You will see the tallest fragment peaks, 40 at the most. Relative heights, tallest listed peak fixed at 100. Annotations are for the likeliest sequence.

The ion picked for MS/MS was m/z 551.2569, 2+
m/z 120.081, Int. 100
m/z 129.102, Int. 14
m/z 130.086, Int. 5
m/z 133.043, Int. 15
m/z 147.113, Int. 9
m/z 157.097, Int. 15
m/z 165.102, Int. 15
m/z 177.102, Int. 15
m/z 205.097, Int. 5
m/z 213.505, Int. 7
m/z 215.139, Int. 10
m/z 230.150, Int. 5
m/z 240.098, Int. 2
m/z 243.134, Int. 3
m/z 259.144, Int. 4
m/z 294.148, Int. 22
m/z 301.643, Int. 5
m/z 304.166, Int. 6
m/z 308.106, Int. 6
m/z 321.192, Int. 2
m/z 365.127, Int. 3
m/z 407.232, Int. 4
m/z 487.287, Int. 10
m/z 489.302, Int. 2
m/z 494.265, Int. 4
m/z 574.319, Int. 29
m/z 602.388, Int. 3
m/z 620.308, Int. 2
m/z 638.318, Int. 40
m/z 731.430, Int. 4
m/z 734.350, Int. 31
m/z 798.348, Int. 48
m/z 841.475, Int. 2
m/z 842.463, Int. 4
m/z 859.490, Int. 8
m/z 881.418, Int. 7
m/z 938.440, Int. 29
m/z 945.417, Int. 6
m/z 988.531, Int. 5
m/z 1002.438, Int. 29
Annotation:
* 120.08 = imm. F
* 129.10 = a(2)
* 130.09 = y(1)-NH3
* 133.04 = imm. C(cam)
* 147.11 = y(1)
* 157.10 = b(2)
* 177.10 = internal GF-CO
* 205.10 = internal GF
* 230.15 = y(2)-CH4SO
* 294.15 = y(2)
* 304.17 = b(3)
* 308.11 = internal FC(cam)
* 365.13 = internal GFC(cam)
* 407.23 = y(3)
* 487.29 = y(5)-CH4SO
* 494.27 = y(4)
* 574.32 = y(6)-CH4SO
* 620.31 = y(6)-H2O
* 638.32 = y(6)
* 734.35 = y(7)-CH4SO
* 798.35 = y(7)
* 881.42 = y(8)-CH4SO
* 938.44 = y(9)-CH4SO
* 945.42 = y(8)
* 1002.44 = y(9)
Candidates:
- VGFC(cam)SGSIM(ox)K | 0.99
Modified residues: carbamidomethylation on C4 and oxidation on M9 | Elemental formula: C46H76N12O15S2 | Monoisotopic mass: 1100.4995 Da | Bond coverage: 8 of 9 | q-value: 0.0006 | Neutral mass: 1100.499 Da

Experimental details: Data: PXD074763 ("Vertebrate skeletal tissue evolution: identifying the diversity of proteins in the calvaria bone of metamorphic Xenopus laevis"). Material from Xenopus laevis was analysed. Conditions of this sample: material: calvaria bone (frontoparietal); time: stage NF60 (metamorphic tadpole). Peptides were produced with trypsin as the protease. Tandem mass spectra were obtained on Q Exactive HF-X. The peak lists were processed by MaxQuant, which moves fragments of known charge to their 1+ m/z.